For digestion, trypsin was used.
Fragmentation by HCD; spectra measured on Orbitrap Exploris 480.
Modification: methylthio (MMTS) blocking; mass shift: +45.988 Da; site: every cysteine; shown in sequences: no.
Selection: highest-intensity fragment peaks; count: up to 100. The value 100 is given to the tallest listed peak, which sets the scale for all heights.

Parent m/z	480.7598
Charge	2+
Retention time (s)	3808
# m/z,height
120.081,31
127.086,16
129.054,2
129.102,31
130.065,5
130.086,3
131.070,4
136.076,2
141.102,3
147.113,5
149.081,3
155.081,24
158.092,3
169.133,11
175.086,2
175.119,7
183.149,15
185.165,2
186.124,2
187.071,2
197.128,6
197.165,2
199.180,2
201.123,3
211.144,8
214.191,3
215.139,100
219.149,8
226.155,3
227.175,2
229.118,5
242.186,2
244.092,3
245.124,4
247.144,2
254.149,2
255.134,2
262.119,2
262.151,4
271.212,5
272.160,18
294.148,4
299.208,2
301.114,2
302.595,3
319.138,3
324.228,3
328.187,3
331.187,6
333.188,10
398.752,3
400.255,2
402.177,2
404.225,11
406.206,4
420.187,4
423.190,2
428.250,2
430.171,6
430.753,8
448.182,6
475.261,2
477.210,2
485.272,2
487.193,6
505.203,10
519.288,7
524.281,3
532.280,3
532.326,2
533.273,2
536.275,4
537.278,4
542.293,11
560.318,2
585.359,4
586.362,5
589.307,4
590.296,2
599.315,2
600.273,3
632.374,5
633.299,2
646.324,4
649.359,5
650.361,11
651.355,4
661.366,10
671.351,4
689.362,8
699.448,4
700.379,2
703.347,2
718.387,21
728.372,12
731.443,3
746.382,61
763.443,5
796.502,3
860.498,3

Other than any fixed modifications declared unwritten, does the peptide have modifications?
No, none to report.

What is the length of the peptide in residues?
10 amino acid residues.

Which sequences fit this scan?
KIGEGGFGPV
Certainty: almost certain

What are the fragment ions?
120.081	immonium F
197.128	y2-18
214.191	a2
215.139	y2
242.186	b2
244.092	int(GEG)
254.149	y3-18
262.119	int(GGF)
271.212	a3
272.160	y3
299.208	b3
301.114	int(GEGG)
319.138	int(GGFG)
400.255	a4
428.250	b4
485.272	b5
524.281	b6-18
533.273	y6
542.293	b6
661.366	a7
671.351	b7-18
689.362	b7
718.387	a8
728.372	b8-18
746.382	b8

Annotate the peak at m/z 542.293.
What appears at m/z 542.293 is b6, namely the first 6 residues (KIGEGG), charge 1+.

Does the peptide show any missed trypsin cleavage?
Missed after K1; count 1.